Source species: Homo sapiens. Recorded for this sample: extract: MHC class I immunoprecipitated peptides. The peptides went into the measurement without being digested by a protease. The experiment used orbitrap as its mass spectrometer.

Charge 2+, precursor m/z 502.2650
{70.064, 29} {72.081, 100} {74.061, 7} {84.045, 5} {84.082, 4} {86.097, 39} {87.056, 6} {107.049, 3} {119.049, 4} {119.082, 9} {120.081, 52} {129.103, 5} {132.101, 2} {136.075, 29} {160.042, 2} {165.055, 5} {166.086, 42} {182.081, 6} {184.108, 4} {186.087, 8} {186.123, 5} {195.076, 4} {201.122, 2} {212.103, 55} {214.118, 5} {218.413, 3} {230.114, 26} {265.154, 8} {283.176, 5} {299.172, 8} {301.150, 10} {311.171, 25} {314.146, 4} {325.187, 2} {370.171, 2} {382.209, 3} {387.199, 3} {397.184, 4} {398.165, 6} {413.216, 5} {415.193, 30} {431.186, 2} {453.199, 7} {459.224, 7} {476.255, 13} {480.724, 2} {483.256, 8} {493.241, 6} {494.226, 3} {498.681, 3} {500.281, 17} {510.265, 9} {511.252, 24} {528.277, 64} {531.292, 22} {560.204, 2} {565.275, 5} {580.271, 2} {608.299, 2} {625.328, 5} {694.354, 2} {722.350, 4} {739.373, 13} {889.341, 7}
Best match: TQANIPNVF - 0.99
Monoisotopic mass: 1002.5134 Da; Matched intensity: 79%; Bonds covered: 7 of 8; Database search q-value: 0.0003; Protein match: Beta-secretase 2 (BACE2, Q9Y5Z0); Protein positions: 220-228; Species: Homo sapiens; Precursor neutral mass: 1002.515 Da
What each peak is: 70.064 (imm. P) | 72.081 (imm. V) | 74.061 (a1) | 84.045 (imm. Q-NH3) | 86.097 (imm. L/I) | 87.056 (imm. N) | 120.081 (imm. F) | 166.086 (y1) | 186.087 (internal-AN) | 186.123 (internal-NV-CO) | 212.103 (b2-H2O) | 214.118 (internal-NV) | 230.114 (b2) | 265.154 (y2) | 299.172 (internal-ANI) | 301.150 (b3) | 311.171 (internal-PNV) | 314.146 (internal-QAN) | 325.187 (internal-NIP) | 387.199 (a4) | 397.184 (b4-H2O) | 398.165 (b4-NH3) | 415.193 (b4) | 459.224 (y4-NH3) | 476.255 (y4) | 500.281 (a5) | 510.265 (b5-H2O) | 511.252 (b5-NH3) | 528.277 (b5) | 608.299 (b6-NH3) | 625.328 (b6) | 722.350 (b7-NH3) | 739.373 (b7)